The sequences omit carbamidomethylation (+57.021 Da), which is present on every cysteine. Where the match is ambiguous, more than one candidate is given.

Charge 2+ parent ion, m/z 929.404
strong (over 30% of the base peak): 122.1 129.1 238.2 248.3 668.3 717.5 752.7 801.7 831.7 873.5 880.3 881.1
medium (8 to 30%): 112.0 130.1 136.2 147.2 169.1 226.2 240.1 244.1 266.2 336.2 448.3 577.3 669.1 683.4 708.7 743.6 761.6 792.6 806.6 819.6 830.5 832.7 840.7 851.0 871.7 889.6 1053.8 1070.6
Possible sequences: unidentified

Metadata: Sampled organism(s): Homo sapiens. Experimental condition: material: formalin-fixed paraffin-embedded brain tissue; clinical group: normal brain. The peptides were measured on Orbitrap Fusion Lumos. Fragment masses are of low resolution, good to about 0.5 m/z.